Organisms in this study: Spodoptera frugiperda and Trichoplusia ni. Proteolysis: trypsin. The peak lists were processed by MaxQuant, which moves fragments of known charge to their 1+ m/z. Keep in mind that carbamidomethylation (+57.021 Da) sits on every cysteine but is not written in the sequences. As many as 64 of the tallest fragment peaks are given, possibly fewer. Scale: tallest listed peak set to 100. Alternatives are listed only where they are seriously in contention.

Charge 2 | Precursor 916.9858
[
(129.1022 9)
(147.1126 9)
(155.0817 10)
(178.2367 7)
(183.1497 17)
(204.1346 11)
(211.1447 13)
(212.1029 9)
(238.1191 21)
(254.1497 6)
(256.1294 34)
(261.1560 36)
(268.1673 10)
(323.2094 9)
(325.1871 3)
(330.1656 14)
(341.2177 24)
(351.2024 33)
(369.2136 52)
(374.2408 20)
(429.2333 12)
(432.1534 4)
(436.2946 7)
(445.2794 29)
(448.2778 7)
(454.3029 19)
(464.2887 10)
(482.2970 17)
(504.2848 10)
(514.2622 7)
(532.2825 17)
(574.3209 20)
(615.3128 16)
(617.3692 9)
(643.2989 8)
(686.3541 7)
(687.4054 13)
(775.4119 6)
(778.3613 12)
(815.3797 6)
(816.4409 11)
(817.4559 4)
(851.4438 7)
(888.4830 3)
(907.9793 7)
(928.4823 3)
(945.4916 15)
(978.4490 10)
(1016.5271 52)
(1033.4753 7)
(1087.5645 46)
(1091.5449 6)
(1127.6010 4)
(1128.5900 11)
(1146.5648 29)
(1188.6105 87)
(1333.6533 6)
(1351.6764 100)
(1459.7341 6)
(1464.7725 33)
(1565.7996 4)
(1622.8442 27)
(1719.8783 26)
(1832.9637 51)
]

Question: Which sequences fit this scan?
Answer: {"LPGTIYTAAEEIEALGGK": "high, 99%"}

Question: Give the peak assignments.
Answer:
y1-H2O	129.1022
y1	147.1126
internal PG	155.0817
a2	183.1497
y2	204.1346
b2	211.1447
internal PGT-H2O	238.1191
internal PGT	256.1294
y3	261.1560
b3	268.1673
a4	341.2177
b4-H2O	351.2024
b4	369.2136
y4	374.2408
y5	445.2794
a5	454.3029
b5-H2O	464.2887
b5	482.2970
y6	574.3209
y7	687.4054
y8	816.4409
y17-H2O++	851.4438
b9	888.4830
prec-H2O++	907.9793
y9	945.4916
y10	1016.5271
y11	1087.5645
b11	1146.5648
y12	1188.6105
y13-H2O	1333.6533
y13	1351.6764
b14	1459.7341
y14	1464.7725
y15	1565.7996
y16	1622.8442
y17	1719.8783
prec	1832.9637

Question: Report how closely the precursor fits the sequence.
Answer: m/z calculated: 916.9856. Resulting error: +0.2 ppm.

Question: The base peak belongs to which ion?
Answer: It is y13 at m/z 1351.6764: the last 13 residues (YTAAEEIEALGGK), charge 1+.

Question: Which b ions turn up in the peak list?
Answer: b2, b3, b4, b5, b9, b11 and b14.